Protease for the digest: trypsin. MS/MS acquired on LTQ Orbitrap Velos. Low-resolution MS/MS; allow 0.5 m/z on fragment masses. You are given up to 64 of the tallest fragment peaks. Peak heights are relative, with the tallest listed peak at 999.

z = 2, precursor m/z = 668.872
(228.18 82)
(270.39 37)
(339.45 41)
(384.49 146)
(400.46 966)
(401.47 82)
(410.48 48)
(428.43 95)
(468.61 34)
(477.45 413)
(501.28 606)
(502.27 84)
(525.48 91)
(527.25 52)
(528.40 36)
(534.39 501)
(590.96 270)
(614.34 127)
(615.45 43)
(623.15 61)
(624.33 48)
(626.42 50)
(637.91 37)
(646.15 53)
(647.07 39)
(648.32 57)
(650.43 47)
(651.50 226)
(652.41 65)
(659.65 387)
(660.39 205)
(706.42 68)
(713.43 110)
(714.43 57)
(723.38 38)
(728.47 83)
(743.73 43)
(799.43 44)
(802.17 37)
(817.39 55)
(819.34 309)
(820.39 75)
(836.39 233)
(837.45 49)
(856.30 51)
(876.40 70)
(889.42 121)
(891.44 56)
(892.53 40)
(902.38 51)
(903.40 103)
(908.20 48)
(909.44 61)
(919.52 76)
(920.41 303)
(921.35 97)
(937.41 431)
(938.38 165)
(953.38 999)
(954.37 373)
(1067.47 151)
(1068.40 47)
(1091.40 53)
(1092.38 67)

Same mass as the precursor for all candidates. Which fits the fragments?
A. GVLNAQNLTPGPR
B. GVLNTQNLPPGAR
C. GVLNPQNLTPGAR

C = GVLNPQNLTPGAR. Matching the b and y ions to the spectrum gives 8 for A, 10 for B and 17 for C.

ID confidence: 0.99
Interpreted peaks:
- y2-H2O, 228.18
- y4, 400.46
- y4 isotope, 401.47
- y9++, 477.45
- y5, 501.28
- y5 isotope, 502.27
- y10-H2O++, 525.48
- y10++, 534.39
- y11++, 590.96
- y6, 614.34
- y6 isotope, 615.45
- precursor-H2O++, 659.65
- b7-NH3, 706.42
- b7, 723.38
- y7, 728.47
- b8, 836.39
- b8 isotope, 837.45
- y8, 856.30
- a9, 909.44
- b9-H2O, 919.52
- b9-NH3, 920.41
- b9-NH3 isotope, 921.35
- b9, 937.41
- b9 isotope, 938.38
- y9, 953.38
- y9 isotope, 954.37
- y10, 1067.47
- y10 isotope, 1068.40
- b11, 1091.40